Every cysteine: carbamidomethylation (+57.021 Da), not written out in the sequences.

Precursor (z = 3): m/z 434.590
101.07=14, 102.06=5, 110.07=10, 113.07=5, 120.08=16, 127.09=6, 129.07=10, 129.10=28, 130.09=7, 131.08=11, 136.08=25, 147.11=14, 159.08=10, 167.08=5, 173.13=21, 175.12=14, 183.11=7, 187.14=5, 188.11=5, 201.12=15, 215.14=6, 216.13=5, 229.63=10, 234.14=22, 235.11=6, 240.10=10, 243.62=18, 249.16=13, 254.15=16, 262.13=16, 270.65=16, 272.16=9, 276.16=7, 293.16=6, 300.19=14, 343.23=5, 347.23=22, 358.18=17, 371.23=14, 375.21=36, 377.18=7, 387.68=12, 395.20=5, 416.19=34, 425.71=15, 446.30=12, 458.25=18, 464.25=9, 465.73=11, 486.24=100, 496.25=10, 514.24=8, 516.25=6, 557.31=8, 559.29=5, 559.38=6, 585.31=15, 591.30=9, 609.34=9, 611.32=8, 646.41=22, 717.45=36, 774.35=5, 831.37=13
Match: RSNQVASLVISK
Probability: 99%
Other candidates: none
Molecular formula: C55H100N18O18 | Theoretical neutral mass: 1300.7463 Da | Share of listed intensity explained: 49% | Bonds covered: 9 of 11 | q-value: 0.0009 | Organism: Nematostella vectensis
Ions assigned:
101.07=14 [immonium Q], 102.06=5 [?], 110.07=10 [?], 113.07=5 [?], 120.08=16 [?], 127.09=6 [?], 129.07=10 [?], 129.10=28 [y1-H2O], 130.09=7 [y1-NH3], 131.08=11 [?], 136.08=25 [?], 147.11=14 [y1], 159.08=10 [?], 167.08=5 [?], 173.13=21 [?], 175.12=14 [?], 183.11=7 [?], 187.14=5 [?], 188.11=5 [?], 201.12=15 [?], 215.14=6 [y4-NH3^2], 216.13=5 [y2-H2O], 229.63=10 [?], 234.14=22 [y2], 235.11=6 [b4-NH3^2], 240.10=10 [?], 243.62=18 [b4^2], 249.16=13 [?], 254.15=16 [internal ASL-H2O], 262.13=16 [?], 270.65=16 [?], 272.16=9 [internal ASL], 276.16=7 [?], 293.16=6 [b5^2], 300.19=14 [internal SLV], 343.23=5 [?], 347.23=22 [y3], 358.18=17 [b3], 371.23=14 [internal VASL], 375.21=36 [?], 377.18=7 [?], 387.68=12 [?], 395.20=5 [?], 416.19=34 [?], 425.71=15 [?], 446.30=12 [y4], 458.25=18 [a4], 464.25=9 [?], 465.73=11 [?], 486.24=100 [b4], 496.25=10 [?], 514.24=8 [?], 516.25=6 [?], 557.31=8 [a5], 559.29=5 [?], 559.38=6 [y5], 585.31=15 [b5], 591.30=9 [?], 609.34=9 [?], 611.32=8 [?], 646.41=22 [y6], 717.45=36 [y7], 774.35=5 [?], 831.37=13 [?]

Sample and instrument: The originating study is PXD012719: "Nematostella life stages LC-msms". Source organism: Nematostella vectensis. The protease used was trypsin. Acquisition details: instrument Q Exactive, fragmentation HCD.